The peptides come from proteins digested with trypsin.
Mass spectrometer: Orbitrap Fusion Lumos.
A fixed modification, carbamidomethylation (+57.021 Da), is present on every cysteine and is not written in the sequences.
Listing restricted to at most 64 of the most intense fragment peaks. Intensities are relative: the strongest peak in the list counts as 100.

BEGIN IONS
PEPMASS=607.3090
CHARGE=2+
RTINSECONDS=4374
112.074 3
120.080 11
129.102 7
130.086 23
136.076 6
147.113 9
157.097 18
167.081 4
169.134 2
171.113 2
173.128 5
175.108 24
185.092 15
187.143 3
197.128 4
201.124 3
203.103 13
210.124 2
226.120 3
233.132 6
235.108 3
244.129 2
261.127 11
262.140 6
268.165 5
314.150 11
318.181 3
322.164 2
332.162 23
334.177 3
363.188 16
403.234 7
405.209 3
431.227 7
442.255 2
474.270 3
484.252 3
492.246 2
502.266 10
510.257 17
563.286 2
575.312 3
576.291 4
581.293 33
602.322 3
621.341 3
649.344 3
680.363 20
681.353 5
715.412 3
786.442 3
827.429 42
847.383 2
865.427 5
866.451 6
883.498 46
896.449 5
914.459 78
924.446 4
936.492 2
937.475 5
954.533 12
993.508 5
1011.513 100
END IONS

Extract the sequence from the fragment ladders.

The precursor ion (m/z 607.3090, charge 2+) has a neutral mass of 1212.603 Da.

y series, C-terminal residue first, counted from water plus a proton (19.018):
y1 147.113: +128.095 = K
y2 262.140: +115.027 = D
y3 363.188: +101.048 = T
y4 510.257: +147.069 = F
y5 581.293: +71.036 = A
y6 680.363: +99.070 = V
y7 827.429: +147.066 = F
y8 914.459: +87.030 = S
y9 1011.513: +97.054 = P
The gap from the last y ion to the whole peptide (MH+) is 202.10, which corresponds to a gap consistent with T + T

Result: [202.10]PSFVAFTDK, incomplete where a mass is shown.

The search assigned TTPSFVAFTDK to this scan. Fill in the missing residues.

TT weighs 202.095, for the gap of 202.10.
Peptide mass: 1212.603 Da (calculated).

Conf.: firm
Fragment matches: y1 147.113 | y2 262.140 | y3 363.188 | y4 510.257 | y5 581.293 | y6 680.363 | y7 827.429 | y8 914.459 | y9 1011.513 | b2 203.103 | y1-H2O 129.102 | y1-NH3 130.086 | y2-H2O 244.129 | y4-H2O 492.246 | y5-H2O 563.286 | y7-H2O++ 405.209 | y8-H2O 896.449 | y9-H2O 993.508 | b2-H2O 185.092 | a2 175.108 | internal VA 171.113 | internal SF 235.108 | internal PSF-H2O 314.150 | internal FVA 318.181 | internal PSF 332.162 | internal SFV 334.177 | internal PSFV 431.227 | internal PSFVA 502.266 | imm. F 120.080